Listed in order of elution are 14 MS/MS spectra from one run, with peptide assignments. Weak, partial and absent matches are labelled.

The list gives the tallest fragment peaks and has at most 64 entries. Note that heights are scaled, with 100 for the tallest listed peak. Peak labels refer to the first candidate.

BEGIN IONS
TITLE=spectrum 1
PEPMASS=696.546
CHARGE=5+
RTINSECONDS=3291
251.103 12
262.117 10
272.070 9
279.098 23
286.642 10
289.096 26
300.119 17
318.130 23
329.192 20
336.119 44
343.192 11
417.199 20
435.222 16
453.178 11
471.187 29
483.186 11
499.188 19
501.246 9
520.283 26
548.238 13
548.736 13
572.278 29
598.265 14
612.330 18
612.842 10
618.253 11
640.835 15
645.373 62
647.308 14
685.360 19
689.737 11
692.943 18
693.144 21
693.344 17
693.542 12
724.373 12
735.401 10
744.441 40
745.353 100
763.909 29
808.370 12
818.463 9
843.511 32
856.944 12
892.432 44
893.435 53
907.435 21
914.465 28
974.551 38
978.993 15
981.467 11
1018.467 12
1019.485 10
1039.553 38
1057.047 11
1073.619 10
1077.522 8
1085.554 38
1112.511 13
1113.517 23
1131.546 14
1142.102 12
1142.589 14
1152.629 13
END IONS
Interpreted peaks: 435.222: y4; 572.278: y5; 286.642: y5^2; 685.360: y6; 1039.553: y10; 520.283: y10^2; 1152.629: y11; 914.465: y16^2; 978.993: y17^2; 1057.047: y19^2; 1085.554: y20^2; 1142.102: y21^2; 289.096: b2; 548.736: b11^2; 598.265: b12^2; 907.435: b18^2; 272.070: b2-NH3; 692.943: parent-NH3^5; 693.144: parent-NH3^5+i; 693.344: parent-NH3^5+2i; 693.542: parent-NH3^5+3i
Candidate: C[+57.0215]QGGNNAGHTVVIGGVEYDFHLLPSGIIHSNSK as its M+1 isotope
Confidence: very likely

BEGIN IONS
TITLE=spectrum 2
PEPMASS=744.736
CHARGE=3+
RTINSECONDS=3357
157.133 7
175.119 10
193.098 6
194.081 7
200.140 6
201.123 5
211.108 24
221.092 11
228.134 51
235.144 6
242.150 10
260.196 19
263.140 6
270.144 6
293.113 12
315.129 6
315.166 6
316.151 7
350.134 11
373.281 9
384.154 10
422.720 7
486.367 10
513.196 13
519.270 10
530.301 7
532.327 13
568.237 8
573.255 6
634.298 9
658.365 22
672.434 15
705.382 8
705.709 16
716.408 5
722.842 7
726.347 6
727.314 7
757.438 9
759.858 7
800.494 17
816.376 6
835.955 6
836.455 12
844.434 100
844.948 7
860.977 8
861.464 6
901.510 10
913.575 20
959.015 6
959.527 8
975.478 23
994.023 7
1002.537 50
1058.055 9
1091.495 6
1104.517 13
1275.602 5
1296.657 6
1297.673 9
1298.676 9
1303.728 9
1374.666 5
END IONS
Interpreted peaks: 260.196: y2; 373.281: y3; 486.367: y4; 672.434: y6; 800.494: y7; 913.575: y8; 1303.728: y11; 716.408: y12^2; 844.948: y14^2; 901.510: y15^2; 959.015: y16^2; 1002.537: y17^2; 228.134: b2; 315.166: b3; 835.955: y14-H2O^2; 836.455: y14-NH3^2; 994.023: y17-NH3^2; 1058.055: y18-NH3^2; 211.108: b2-NH3; 200.140: a2; 315.129: internal-QAD; 316.151: internal-SDI
Candidate: VQSDIQEKDFQLQADIILK as its M+1 isotope
Confidence: near certain

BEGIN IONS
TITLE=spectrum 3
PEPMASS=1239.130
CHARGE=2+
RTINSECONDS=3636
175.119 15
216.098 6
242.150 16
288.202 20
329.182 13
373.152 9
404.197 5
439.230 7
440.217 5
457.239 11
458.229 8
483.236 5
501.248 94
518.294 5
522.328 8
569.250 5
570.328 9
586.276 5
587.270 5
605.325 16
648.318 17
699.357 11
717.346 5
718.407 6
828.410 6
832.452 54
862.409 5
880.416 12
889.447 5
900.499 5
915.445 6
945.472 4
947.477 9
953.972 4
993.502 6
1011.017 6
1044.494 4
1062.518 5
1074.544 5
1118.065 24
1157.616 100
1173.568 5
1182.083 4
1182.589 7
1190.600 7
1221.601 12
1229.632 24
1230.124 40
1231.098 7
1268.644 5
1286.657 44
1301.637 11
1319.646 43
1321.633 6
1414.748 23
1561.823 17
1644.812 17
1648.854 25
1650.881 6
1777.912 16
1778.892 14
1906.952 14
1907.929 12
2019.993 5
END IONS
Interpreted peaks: 175.119: y1; 288.202: y2; 518.294: y4; 605.325: y5; 718.407: y6; 832.452: y7; 947.477: y8; 1157.616: y10; 1286.657: y11; 1414.748: y12; 1561.823: y13; 1648.854: y14; 1777.912: y15; 889.447: y15^2; 1906.952: y16; 953.972: y16^2; 1074.544: y18^2; 1118.065: y19^2; 1182.083: y20^2; 242.150: b2; 329.182: b3; 457.239: b4; 570.328: b5; 828.410: b7; 915.445: b8; 1062.518: b9; 1190.600: b10; 1319.646: b11; 1644.812: b14; 1268.644: y11-H2O; 439.230: b4-H2O; 440.217: b4-NH3; 1044.494: b9-H2O; 1173.568: b10-NH3; 1301.637: b11-H2O; 1229.632: parent-H2O^2; 1230.124: parent-NH3^2; 216.098: internal-QS; 1182.589: y20^2+i
Candidate: IQSQLEESFKEPLDNLSTELR as its M+1 isotope
Confidence: near certain

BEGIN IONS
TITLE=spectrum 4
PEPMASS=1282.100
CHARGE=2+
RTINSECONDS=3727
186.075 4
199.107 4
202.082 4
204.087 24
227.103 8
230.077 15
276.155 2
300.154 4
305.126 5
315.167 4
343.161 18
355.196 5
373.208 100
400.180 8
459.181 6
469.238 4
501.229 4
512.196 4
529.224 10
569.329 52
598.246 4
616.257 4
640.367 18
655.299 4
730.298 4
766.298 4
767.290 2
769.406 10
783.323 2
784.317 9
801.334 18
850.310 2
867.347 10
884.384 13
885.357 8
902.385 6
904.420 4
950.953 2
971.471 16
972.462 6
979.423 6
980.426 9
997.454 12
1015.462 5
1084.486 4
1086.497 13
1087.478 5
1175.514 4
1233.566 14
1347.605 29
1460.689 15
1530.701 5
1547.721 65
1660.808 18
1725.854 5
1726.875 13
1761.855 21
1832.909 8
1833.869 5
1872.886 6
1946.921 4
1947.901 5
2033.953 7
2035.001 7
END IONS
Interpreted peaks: 276.155: y2; 373.208: y3; 569.329: y5; 640.367: y6; 769.406: y7; 971.471: y9; 1086.497: y10; 1233.566: y11; 1347.605: y12; 1460.689: y13; 1547.721: y14; 1660.808: y15; 1761.855: y16; 1832.909: y17; 1946.921: y18; 2033.953: y19; 230.077: b2; 343.161: b3; 400.180: b4; 529.224: b5; 616.257: b6; 730.298: b7; 801.334: b8; 902.385: b9; 1015.462: b10; 355.196: y3-H2O; 1530.701: y14-NH3; 512.196: b5-NH3; 598.246: b6-H2O; 783.323: b8-H2O; 784.317: b8-NH3; 884.384: b9-H2O; 885.357: b9-NH3; 997.454: b10-H2O; 1084.486: b11-H2O; 202.082: a2; 315.167: a3; 501.229: a5; 199.107: internal-PE-CO; 227.103: internal-PE; 300.154: internal-LGE
Candidate: NDLGESNATISLNFDSDEAPVPEK as its M+1 isotope
Confidence: near certain

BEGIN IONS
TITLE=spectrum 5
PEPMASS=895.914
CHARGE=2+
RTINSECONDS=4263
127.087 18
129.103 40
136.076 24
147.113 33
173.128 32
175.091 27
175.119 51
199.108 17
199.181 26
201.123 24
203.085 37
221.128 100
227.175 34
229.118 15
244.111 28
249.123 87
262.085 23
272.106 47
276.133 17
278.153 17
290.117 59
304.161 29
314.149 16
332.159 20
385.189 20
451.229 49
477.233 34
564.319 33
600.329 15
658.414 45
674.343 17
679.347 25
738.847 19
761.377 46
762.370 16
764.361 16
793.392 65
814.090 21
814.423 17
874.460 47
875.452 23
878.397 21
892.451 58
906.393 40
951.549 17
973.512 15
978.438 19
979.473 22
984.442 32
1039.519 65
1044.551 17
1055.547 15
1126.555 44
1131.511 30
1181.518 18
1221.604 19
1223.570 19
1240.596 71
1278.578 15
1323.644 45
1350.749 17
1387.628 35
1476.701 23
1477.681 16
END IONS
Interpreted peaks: 147.113: y1; 764.361: y7; 984.442: y9; 1131.511: y10; 1278.578: y11; 1476.701: y13; 738.847: y13^2; 244.111: b2; 129.103: y1-H2O; 290.117: y2-NH3; 136.076: imm. Y
Candidate: GWAPTFFGYSAQ[+0.9840]GLC[+57.0215]K
Confidence: very likely

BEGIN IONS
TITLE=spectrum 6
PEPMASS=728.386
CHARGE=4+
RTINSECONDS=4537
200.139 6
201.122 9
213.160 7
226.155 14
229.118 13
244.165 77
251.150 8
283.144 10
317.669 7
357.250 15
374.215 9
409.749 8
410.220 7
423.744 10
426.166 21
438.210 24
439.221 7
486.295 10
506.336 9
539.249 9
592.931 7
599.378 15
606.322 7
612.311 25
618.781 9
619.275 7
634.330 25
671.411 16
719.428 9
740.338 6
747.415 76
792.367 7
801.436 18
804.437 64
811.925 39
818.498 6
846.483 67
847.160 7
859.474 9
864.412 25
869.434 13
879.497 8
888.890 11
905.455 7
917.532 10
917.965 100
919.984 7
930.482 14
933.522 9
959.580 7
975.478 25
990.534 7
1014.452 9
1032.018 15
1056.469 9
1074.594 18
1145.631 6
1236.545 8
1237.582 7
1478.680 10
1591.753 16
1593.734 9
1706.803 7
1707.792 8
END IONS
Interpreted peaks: 244.165: y2; 357.250: y3; 486.295: y4; 599.378: y5; 801.436: y7; 930.482: y8; 811.925: y13^2; 869.434: y14^2; 917.965: y15^2; 612.311: y15^3; 975.478: y16^2; 1032.018: y17^2; 438.210: b4; 634.330: b6; 317.669: b6^2; 747.415: b7; 374.215: b7^2; 846.483: b8; 423.744: b8^2; 1074.594: b10; 226.155: y2-H2O; 283.144: b3-H2O; 201.122: internal-LD-CO; 213.160: internal-VL; 229.118: internal-LD; 792.367: internal-PDFREF
Candidate: TAQHPVLVLDPDFREFLESDIELPK as its M+2 isotope
Confidence: near certain

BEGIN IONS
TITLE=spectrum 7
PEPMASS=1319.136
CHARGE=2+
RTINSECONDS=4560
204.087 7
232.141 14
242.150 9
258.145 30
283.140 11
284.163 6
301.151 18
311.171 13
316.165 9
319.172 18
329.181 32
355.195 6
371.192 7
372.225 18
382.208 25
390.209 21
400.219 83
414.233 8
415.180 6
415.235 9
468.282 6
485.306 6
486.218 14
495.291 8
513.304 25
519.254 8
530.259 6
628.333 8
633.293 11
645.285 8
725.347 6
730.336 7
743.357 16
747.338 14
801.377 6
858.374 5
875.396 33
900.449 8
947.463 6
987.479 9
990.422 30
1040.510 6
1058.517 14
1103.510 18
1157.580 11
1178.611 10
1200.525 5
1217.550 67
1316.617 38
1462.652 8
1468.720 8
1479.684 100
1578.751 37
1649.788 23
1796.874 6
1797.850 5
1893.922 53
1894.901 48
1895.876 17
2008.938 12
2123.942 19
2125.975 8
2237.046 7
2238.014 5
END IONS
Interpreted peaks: 232.141: y2; 319.172: y3; 390.209: y4; 519.254: y5; 633.293: y6; 747.338: y7; 875.396: y8; 990.422: y9; 1103.510: y10; 1217.550: y11; 1316.617: y12; 1479.684: y13; 1578.751: y14; 1649.788: y15; 1893.922: y17; 947.463: y17^2; 2008.938: y18; 2237.046: y20; 258.145: b3; 329.181: b4; 400.219: b5; 513.304: b6; 628.333: b7; 743.357: b8; 987.479: b10; 1058.517: b11; 1157.580: b12; 858.374: y8-NH3; 1200.525: y11-NH3; 1462.652: y13-NH3; 311.171: b4-H2O; 382.208: b5-H2O; 495.291: b6-H2O; 725.347: b8-H2O; 1040.510: b11-H2O; 372.225: a5; 485.306: a6; 242.150: internal-AVA; 316.165: internal-PFA; 371.192: internal-AAID; 415.180: internal-AIDD; 415.235: internal-PFAV
Candidate: SAVAAIDDPFAVYVNLDQNNEASGR as its M+1 isotope
Confidence: near certain

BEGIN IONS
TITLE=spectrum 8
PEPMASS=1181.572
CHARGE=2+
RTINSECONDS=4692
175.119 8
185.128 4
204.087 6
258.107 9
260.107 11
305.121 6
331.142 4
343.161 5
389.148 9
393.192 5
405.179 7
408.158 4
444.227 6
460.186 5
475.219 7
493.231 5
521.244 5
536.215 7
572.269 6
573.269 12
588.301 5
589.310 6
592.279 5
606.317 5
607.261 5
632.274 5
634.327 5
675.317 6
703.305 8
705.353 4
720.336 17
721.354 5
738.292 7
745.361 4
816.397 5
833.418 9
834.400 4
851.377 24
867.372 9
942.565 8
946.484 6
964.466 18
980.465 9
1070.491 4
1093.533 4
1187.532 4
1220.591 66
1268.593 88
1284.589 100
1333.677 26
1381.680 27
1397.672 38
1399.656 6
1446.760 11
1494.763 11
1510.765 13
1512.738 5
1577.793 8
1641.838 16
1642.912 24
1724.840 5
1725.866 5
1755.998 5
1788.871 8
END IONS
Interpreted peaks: 175.119: y1; 393.192: y3; 1187.532: y11; 1284.589: y12; 1397.672: y13; 1510.765: y14; 1788.871: y16; 185.128: b2; 444.227: b4; 573.269: b5; 720.336: b6; 851.377: b7; 964.466: b8; 1220.591: y12-CH4SO; 1333.677: y13-CH4SO; 1446.760: y14-CH4SO; 1577.793: y15-CH4SO; 703.305: b6-NH3; 331.142: internal-AMQ; 389.148: internal-MQE; 405.179: internal-QEF; 408.158: internal-EFM; 460.186: internal-AMQE; 521.244: internal-EFMI; 536.215: internal-MQEF
Candidate: LAMQEFMILPTGATSFTEAM[+15.9949]R as its M+1 isotope
Confidence: near certain

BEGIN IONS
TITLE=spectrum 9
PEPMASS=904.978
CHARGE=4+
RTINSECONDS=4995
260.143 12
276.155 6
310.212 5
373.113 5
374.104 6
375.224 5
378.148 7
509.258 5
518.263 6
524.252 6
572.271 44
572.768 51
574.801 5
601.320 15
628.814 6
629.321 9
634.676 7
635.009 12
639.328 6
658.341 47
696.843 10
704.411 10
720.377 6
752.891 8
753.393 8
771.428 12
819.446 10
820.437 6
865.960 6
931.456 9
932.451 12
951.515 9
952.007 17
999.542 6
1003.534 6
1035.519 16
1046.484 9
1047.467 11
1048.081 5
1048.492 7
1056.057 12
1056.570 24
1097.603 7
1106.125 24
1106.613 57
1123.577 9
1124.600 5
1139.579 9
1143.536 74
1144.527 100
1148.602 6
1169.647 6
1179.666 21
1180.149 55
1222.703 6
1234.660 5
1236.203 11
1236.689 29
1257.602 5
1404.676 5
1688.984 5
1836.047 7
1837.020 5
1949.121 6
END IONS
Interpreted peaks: 276.155: y2; 375.224: y3; 601.320: y5; 658.341: y6; 771.428: y7; 931.456: y8; 1046.484: y9; 1143.536: y10; 572.271: y10^2; 628.814: y11^2; 524.252: b4; 720.377: b6; 819.446: b7; 1035.519: b9; 518.263: b9^2; 1148.602: b10; 574.801: b10^2; 639.328: b11^2; 696.843: b12^2; 952.007: b16^2; 635.009: b16^3; 1106.613: b19^2; 1180.149: b20^2; 1236.689: b21^2; 378.148: b3-H2O; 509.258: b9-H2O^2; 1048.081: b18-H2O^2; 1097.603: b19-H2O^2; 260.143: internal-MK; 310.212: internal-PIV; 572.768: y10^2+i; 629.321: y11^2+i; 932.451: y8+i
Candidate: YTMKPVVSELEN[+0.9840]LLQRPIVFLPDC[+57.0215]IGPEVEK as its M+2 isotope
Confidence: toss-up
Close rivals: YTMKPVVSELENLLQ[+0.9840]RPIVFLPDC[+57.0215]IGPEVEK as its M+2 isotope (toss-up)

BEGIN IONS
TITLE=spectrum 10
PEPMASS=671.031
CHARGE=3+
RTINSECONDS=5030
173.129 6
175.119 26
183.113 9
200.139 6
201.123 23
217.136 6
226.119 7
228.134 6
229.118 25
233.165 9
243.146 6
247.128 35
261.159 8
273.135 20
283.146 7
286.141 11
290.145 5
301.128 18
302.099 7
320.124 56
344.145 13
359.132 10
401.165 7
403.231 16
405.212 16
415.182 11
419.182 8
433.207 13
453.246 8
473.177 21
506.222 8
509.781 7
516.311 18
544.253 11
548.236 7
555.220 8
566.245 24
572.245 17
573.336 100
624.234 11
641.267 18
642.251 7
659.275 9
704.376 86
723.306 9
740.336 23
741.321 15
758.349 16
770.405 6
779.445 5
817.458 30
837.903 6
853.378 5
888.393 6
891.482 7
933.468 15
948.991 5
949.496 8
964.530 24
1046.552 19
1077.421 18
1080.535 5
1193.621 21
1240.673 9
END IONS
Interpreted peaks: 175.119: y1; 290.145: y2; 403.231: y3; 516.311: y4; 573.336: y5; 704.376: y6; 817.458: y7; 964.530: y8; 1240.673: y10; 891.482: y15^2; 948.991: y16^2; 229.118: b2; 344.145: b3; 415.182: b4; 770.405: b7; 933.468: b8; 1046.552: b9; 1193.621: b10; 201.123: a2; 200.139: internal-LN-CO; 228.134: internal-LN; 233.165: internal-LF-CO; 243.146: internal-NK; 261.159: internal-LF; 302.099: internal-DDA; 949.496: y16^2+i
Candidate: LDDALNKYLFLMGLLDR as its M+1 isotope
Confidence: near certain

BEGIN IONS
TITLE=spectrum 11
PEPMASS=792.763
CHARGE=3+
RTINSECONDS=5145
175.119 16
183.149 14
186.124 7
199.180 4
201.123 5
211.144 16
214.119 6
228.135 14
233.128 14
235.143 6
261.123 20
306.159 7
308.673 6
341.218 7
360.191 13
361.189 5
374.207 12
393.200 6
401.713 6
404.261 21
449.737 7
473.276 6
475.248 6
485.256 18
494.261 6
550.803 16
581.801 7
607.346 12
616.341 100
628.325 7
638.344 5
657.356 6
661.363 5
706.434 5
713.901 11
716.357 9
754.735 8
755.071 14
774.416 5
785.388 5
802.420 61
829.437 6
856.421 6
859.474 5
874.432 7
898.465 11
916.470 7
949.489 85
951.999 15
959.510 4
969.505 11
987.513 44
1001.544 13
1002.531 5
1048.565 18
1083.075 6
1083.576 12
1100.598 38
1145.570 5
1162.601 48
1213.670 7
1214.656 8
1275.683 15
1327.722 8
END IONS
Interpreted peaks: 175.119: y1; 404.261: y3; 616.341: y5; 308.673: y5^2; 802.420: y6; 401.713: y6^2; 949.489: y7; 475.248: y7^2; 1048.565: y8; 1162.601: y9; 581.801: y9^2; 1275.683: y10; 638.344: y10^2; 951.999: y17^2; 1001.544: y18^2; 1083.075: y19^2; 754.735: y20^3; 211.144: b2; 374.207: b3; 473.276: b4; 716.357: b7; 829.437: b8; 916.470: b9; 987.513: b10; 1100.598: b11; 1213.670: b12; 1327.722: b13; 785.388: y6-NH3; 393.200: y6-NH3^2; 1145.570: y9-NH3; 898.465: b9-H2O; 969.505: b10-H2O; 183.149: a2; 186.124: internal-NV-CO; 201.123: internal-LS; 214.119: internal-NV; 228.135: internal-IN; 233.128: internal-PY-CO; 261.123: internal-PY; 341.218: internal-LIN; 360.191: internal-PYV; 361.189: internal-NVF; 755.071: y20^3+i; 1083.576: y19^2+i
Candidate: IPYVGEGLSALINVFWPDTKR as its M+1 isotope
Confidence: likely
Close rivals: PIYVGEGLSALINVFWPDTKR as its M+1 isotope (long shot)
The order of two neighbouring residues is in doubt.

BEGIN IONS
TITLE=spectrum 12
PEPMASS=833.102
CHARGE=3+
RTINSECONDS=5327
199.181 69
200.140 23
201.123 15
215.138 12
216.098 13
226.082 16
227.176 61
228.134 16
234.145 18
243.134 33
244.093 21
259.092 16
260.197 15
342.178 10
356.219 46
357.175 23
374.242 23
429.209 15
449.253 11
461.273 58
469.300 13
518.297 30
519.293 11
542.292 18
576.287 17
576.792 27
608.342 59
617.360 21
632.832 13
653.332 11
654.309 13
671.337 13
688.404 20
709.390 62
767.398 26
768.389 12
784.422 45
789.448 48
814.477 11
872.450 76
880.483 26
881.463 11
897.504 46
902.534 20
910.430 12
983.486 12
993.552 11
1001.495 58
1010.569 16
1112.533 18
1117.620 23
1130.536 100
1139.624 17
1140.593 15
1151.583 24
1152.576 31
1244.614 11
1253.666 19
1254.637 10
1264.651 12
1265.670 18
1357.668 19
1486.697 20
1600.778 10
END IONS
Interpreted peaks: 260.197: y2; 374.242: y3; 461.273: y4; 608.342: y5; 709.390: y6; 872.450: y7; 1001.495: y8; 1130.536: y9; 1357.668: y11; 1486.697: y12; 227.176: b2; 356.219: b3; 469.300: b4; 784.422: b7; 897.504: b8; 1139.624: b10; 1253.666: b11; 983.486: y8-H2O; 1112.533: y9-H2O; 767.398: b7-NH3; 880.483: b8-NH3; 993.552: b9-NH3; 199.181: a2; 200.140: internal-NL-CO; 201.123: internal-LS; 215.138: internal-LQ[+0.9840]-CO; 216.098: internal-EN-CO; 226.082: internal-EN-H2O; 228.134: internal-NL; 243.134: internal-LQ[+0.9840]; 244.093: internal-EN; 259.092: internal-EE; 342.178: internal-NNL; 357.175: internal-IEN; 429.209: internal-LSNN
Candidate: ILQ[+0.9840]LSNNLIENIEEYTFSNLK as its M+1 isotope
Confidence: very likely

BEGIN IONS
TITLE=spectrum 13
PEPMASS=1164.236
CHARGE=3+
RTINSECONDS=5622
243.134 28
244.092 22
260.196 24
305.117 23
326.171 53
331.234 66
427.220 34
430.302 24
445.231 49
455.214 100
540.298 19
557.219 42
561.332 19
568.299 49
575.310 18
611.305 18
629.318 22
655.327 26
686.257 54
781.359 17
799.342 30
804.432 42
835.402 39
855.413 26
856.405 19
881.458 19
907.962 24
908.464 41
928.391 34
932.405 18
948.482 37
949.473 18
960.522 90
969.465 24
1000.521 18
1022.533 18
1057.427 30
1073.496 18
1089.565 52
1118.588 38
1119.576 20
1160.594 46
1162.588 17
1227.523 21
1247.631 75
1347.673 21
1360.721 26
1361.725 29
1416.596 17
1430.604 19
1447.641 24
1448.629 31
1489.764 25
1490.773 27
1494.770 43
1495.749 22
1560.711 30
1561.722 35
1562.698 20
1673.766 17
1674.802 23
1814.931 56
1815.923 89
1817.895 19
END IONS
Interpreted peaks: 260.196: y2; 331.234: y3; 430.302: y4; 561.332: y5; 804.432: y7; 960.522: y9; 1089.565: y10; 1160.594: y11; 1247.631: y12; 1360.721: y13; 1489.764: y14; 1814.931: y17; 907.962: y17^2; 243.134: b2; 629.318: b6; 1073.496: b10; 1448.629: b13; 1561.722: b14; 1674.802: b15; 611.305: b6-H2O; 1430.604: b13-H2O; 326.171: internal-IPD; 455.214: internal-PDIE; 568.299: internal-PDIEL; 908.464: y17^2+i; 1361.725: y13+i; 1490.773: y14+i; 1815.923: y17+i
Candidate: IEEGTVSLEDMEN[+0.9840]IIPDIELSAEGVDQMVALK as its M+2 isotope
Confidence: toss-up
Close rivals: IEEGTVSLEDMENIIPDIELSAEGVDQMVALK as its M+3 isotope (long shot)
Deamidation and a 13C precursor both add about 1 Da.

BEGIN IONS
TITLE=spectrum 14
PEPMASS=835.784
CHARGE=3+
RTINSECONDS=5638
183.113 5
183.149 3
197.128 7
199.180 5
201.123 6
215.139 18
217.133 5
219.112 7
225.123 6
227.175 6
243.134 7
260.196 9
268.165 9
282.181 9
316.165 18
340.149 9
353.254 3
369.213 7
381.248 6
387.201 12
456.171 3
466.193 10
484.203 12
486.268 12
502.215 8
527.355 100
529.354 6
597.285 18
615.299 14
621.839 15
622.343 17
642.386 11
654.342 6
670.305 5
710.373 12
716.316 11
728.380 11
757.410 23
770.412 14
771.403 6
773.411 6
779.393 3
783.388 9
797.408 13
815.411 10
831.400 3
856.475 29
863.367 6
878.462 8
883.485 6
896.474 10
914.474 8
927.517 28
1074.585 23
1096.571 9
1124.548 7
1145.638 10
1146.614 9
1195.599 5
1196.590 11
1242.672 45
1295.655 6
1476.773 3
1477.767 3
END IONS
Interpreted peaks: 260.196: y2; 527.355: y5; 642.386: y6; 757.410: y7; 856.475: y8; 927.517: y9; 1074.585: y10; 1242.672: y12; 621.839: y12^2; 1476.773: y14; 243.134: b2; 502.215: b5; 615.299: b6; 728.380: b7; 815.411: b8; 914.474: b9; 225.123: b2-H2O; 340.149: b3-H2O; 484.203: b5-H2O; 597.285: b6-H2O; 710.373: b7-H2O; 797.408: b8-H2O; 896.474: b9-H2O; 215.139: a2; 183.113: internal-LS-H2O; 199.180: internal-LL-CO; 201.123: internal-LS; 219.112: internal-AF; 227.175: internal-LL; 268.165: internal-PGL; 316.165: internal-FPA; 381.248: internal-PGLI; 387.201: internal-PAFA; 486.268: internal-PAFAV; 622.343: y12^2+i; 1477.767: y14+i
Candidate: EIDSGLLSVISFPAFAVDDPGLIK as its M+2 isotope
Confidence: near certain

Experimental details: Species sampled: Psylliodes chrysocephalus. Sample details: material: whole body, adult females (pool of 4). The peptides result from digestion with trypsin. Fragmentation by HCD; spectra measured on Q Exactive.